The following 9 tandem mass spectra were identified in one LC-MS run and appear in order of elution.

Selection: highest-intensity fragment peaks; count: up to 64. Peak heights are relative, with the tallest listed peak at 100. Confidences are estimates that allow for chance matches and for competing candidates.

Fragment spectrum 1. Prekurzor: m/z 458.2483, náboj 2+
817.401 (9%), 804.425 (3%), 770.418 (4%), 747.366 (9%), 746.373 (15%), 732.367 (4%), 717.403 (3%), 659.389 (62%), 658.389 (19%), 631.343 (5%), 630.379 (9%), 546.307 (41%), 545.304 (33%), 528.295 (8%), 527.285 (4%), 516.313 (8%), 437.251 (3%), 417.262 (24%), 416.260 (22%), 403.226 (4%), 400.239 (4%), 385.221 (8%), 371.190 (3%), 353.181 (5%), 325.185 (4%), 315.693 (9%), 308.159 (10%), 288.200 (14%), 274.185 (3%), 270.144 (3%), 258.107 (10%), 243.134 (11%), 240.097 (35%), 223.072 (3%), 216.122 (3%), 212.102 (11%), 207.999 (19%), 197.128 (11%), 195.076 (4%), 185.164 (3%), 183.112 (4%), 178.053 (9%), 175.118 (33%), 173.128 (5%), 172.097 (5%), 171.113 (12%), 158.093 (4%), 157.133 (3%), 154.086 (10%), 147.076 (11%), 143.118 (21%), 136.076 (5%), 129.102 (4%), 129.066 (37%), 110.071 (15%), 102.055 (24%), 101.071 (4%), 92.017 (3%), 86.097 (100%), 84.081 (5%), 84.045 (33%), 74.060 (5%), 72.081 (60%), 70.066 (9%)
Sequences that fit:
* EQLEQLR - 98%
Chemical formula: C38H66N12O14 | Mass error: -0.1 ppm | Share of listed intensity explained: 39% | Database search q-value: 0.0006
What each peak is: 84.045 imm(E-H2O); 86.097 imm(L/I); 101.071 imm(Q); 102.055 a1; 158.093 y1-NH3; 175.118 y1; 240.097 b2-H2O; 258.107 b2; 288.200 y2; 353.181 b3-H2O; 371.190 b3; 416.260 y3; 527.285 y4-H2O; 545.304 y4; 658.389 y5
Probably co-isolated: VADDLVER, 2+, precursor 458.74. Ions: 171.113 b2; 403.226 y3; 516.313 y4; 631.343 y5; 817.401 y7

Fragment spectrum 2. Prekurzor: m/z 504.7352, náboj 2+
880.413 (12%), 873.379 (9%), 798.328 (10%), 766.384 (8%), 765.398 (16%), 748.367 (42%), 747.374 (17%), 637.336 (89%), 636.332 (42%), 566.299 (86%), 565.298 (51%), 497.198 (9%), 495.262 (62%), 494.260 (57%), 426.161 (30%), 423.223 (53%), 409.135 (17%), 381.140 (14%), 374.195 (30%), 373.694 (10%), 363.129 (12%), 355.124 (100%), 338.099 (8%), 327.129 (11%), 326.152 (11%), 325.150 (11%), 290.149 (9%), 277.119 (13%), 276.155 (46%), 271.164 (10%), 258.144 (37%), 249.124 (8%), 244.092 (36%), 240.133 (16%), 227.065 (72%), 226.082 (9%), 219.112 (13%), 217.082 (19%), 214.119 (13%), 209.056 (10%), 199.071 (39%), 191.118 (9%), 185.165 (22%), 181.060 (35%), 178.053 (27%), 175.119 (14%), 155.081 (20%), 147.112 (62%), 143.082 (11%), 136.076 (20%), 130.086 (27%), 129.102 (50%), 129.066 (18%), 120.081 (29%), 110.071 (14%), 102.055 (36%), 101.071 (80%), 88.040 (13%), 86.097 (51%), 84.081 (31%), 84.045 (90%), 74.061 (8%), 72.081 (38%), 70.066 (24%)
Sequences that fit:
* EDQAAAFEK - 99%
Chemical formula: C43H65N11O17 | Mass error: -0.1 ppm | Share of listed intensity explained: 51% | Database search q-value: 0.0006
What each peak is: 84.045 imm(E-H2O); 84.081 imm(K-NH3); 88.040 imm(D); 101.071 imm(Q); 102.055 a1; 120.081 imm(F); 129.102 y1-H2O; 130.086 y1-NH3; 147.112 y1; 214.119 int(AAA); 217.082 a2; 227.065 b2-H2O; 258.144 y2-H2O; 276.155 y2; 290.149 int(AAF); 355.124 b3-H2O; 373.694 y7-H2O^2+; 423.223 y3; 426.161 b4-H2O; 494.260 y4; 497.198 b5-H2O; 565.298 y5; 636.332 y6

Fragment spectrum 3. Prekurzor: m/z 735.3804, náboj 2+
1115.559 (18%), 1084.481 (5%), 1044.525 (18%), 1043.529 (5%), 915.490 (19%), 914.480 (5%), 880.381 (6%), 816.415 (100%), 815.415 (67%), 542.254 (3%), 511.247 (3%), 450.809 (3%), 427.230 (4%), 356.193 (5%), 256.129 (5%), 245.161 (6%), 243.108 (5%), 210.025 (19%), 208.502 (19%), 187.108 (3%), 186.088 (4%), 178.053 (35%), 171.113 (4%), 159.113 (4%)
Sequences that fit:
* LGGQAEVPGAAGTWR - 90%
Chemical formula: C64H100N20O20 | Mass error: +2.7 ppm | Share of listed intensity explained: 26% | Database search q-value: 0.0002
What each peak is: 171.113 b2; 243.108 int(GGQ); 356.193 b4; 427.230 b5; 815.415 y8; 914.480 y9; 1043.529 y10

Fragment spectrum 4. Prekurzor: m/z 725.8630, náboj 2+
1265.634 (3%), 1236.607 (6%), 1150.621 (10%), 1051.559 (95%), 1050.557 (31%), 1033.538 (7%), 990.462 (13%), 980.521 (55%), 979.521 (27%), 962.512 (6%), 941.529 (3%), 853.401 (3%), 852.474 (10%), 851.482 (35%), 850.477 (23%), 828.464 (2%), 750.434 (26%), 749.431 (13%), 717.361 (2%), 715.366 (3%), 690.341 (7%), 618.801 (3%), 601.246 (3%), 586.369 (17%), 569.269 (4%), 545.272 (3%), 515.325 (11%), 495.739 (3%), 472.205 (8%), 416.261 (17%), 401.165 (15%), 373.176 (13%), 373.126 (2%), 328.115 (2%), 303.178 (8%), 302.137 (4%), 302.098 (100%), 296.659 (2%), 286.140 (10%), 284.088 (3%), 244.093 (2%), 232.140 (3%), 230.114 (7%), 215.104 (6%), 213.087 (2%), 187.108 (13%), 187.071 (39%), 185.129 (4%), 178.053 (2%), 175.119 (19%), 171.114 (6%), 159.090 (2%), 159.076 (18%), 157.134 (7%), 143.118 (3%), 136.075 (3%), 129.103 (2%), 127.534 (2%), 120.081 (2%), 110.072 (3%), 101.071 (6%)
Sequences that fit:
* DADVAETYAVLQR - 99%
Chemical formula: C62H99N17O23 | Mass error: +1.0 ppm | Share of listed intensity explained: 54% | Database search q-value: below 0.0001
What each peak is: 101.071 imm(Q); 136.075 imm(Y); 143.118 int(VA-CO); 159.076 a2; 171.114 int(VA); 175.119 y1; 187.071 b2; 187.108 int(DV-CO); 215.104 int(DV); 284.088 b3-H2O; 286.140 int(ADV); 302.098 b3; 302.137 int(AET); 303.178 y2; 401.165 b4; 416.261 y3; 472.205 b5; 515.325 y4; 586.369 y5; 601.246 b6; 749.431 y6; 850.477 y7; 979.521 y8; 1033.538 y9-NH3; 1050.557 y9

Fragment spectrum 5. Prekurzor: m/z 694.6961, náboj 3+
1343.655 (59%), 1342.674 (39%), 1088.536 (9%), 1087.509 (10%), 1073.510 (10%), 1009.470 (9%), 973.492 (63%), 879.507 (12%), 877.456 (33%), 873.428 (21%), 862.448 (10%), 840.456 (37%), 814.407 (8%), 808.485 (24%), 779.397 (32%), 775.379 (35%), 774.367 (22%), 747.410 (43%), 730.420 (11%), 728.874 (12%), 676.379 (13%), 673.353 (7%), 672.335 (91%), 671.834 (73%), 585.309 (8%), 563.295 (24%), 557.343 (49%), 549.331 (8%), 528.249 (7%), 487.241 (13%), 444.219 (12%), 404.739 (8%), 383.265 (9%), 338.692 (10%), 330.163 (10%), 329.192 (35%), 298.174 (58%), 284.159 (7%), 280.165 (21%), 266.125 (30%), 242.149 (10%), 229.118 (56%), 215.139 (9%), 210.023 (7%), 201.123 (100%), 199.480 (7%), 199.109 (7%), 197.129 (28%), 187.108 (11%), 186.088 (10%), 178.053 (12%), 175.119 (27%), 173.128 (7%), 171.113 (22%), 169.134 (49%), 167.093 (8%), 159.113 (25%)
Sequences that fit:
* DITPVTLPDGTVVSKDDGPR - 90%
Chemical formula: C89H148N24O33 | Mass error: +1.2 ppm | Share of listed intensity explained: 43% | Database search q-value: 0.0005
What each peak is: 175.119 y1; 201.123 a2; 229.118 b2; 280.165 int(TPV-H2O); 298.174 int(TPV); 329.192 y3; 330.163 b3; 444.219 y4; 671.834 y13^2+; 672.335 y13^2+ iso1; 774.367 y7; 873.428 y8; 877.456 b17^2+; 1342.674 y13

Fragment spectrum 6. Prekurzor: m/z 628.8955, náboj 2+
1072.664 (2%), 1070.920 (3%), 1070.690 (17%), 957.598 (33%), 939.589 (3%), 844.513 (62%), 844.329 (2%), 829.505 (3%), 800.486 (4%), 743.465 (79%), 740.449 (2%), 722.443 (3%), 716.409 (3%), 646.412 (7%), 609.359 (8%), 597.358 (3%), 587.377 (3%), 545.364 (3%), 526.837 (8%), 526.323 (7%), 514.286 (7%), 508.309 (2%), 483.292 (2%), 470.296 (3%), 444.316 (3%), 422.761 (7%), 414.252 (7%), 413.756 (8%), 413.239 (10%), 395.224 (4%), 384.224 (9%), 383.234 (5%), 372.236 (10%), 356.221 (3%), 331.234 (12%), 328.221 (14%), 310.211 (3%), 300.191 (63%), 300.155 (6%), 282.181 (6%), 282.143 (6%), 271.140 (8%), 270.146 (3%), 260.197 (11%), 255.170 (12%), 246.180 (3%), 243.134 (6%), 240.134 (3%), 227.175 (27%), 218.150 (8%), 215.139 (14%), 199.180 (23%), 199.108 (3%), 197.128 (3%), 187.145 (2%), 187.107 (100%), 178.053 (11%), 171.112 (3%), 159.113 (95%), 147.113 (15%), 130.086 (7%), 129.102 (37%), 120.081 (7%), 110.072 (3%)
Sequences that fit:
* SVLLTPTTILAK - 99%
Chemical formula: C58H105N13O17 | Mass error: +1.0 ppm | Share of listed intensity explained: 84% | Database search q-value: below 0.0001
What each peak is: 129.102 y1-H2O; 130.086 y1-NH3; 147.113 y1; 159.113 a2; 171.112 int(TP-CO); 187.107 b2; 187.145 int(LT-CO); 197.128 int(LT-H2O); 199.108 int(TP); 199.180 int(LL-CO); 215.139 int(LT); 218.150 y2; 227.175 int(LL); 282.143 int(TPT-H2O); 282.181 b3-H2O; 300.155 int(TPT); 300.191 b3; 310.211 int(LLT-H2O); 328.221 int(LLT); 331.234 y3; 372.236 y7^2+; 413.239 int(LTPT); 413.756 y8-H2O^2+; 422.761 y8^2+; 444.316 y4; 470.296 y9-H2O^2+; 526.323 int(PTTIL); 526.837 y10-H2O^2+; 545.364 y5; 597.358 int(PTTILA); 646.412 y6; 743.465 y7; 844.513 y8; 939.589 y9-H2O; 957.598 y9; 1070.690 y10

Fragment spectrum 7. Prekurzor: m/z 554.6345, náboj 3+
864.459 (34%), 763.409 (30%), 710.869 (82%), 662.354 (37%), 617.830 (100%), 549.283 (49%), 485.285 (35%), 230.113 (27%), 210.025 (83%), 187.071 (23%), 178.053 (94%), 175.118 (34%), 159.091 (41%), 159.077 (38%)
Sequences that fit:
* GETQILGVTTLNM(+15.99)LR - 90%
Chemical formula: C70H124N20O24S | Mass error: -0.1 ppm | Share of listed intensity explained: 35% | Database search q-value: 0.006
What each peak is: 159.077 a2; 175.118 y1; 187.071 b2; 485.285 y4-CH4SO; 549.283 y4; 763.409 y6; 864.459 y7

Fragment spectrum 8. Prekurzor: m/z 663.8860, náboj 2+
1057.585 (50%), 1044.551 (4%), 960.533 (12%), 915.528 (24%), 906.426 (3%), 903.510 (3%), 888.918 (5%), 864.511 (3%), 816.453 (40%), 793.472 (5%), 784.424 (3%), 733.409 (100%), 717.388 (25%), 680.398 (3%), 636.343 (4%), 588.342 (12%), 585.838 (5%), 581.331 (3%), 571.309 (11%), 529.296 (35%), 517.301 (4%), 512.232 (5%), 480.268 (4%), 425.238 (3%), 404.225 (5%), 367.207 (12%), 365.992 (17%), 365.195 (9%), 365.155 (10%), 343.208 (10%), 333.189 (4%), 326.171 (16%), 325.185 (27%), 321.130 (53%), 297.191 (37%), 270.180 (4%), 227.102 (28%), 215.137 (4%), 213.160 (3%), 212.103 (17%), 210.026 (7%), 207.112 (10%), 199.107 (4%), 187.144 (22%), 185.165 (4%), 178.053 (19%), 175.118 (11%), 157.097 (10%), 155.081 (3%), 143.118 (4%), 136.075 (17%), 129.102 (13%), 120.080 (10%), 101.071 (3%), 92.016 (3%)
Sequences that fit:
* GVLPGGIPGVHPAR - 99%
Chemical formula: C60H99N19O15 | Mass error: +0.5 ppm | Share of listed intensity explained: 41% | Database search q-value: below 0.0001
What each peak is: 129.102 a2; 157.097 b2; 175.118 y1; 212.103 int(PGG); 270.180 b3; 325.185 int(LPGG); 343.208 y3; 367.207 y7^2+; 480.268 y4; 529.296 y11^2+; 585.838 y12^2+; 733.409 y7; 903.510 y9; 960.533 y10; 1057.585 y11
Probably co-isolated: ADPEVVEALAASR, 2+, precursor 664.34. Ions: 333.189 y3; 404.225 y4; 512.232 b5; 588.342 y6; 717.388 y7; 816.453 y8

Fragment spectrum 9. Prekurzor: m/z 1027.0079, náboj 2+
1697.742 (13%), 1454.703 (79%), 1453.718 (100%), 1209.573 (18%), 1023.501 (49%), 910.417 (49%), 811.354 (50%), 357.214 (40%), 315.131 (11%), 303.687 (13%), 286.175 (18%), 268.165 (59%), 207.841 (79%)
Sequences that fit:
* ATLAAGDPFWLVSGYEEAR - 90%
Chemical formula: C94H137N23O29 | Mass error: +2.9 ppm | Share of listed intensity explained: 68% | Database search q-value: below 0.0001
What each peak is: 268.165 b3-H2O; 286.175 b3; 315.131 int(AAGD); 357.214 b4; 811.354 y7; 910.417 y8; 1023.501 y9; 1209.573 y10; 1453.718 y12

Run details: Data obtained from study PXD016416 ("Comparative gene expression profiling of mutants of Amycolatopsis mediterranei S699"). The sample was taken from Amycolatopsis mediterranei S699. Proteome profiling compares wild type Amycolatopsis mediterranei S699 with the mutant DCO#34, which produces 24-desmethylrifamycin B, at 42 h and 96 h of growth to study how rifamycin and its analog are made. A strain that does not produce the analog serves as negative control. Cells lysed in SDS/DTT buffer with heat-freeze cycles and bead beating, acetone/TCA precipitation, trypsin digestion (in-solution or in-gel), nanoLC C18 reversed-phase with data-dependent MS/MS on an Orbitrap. Sample details: material: cells. The protein sample was treated with trypsin for digestion. Note that the instrument was Q Exactive.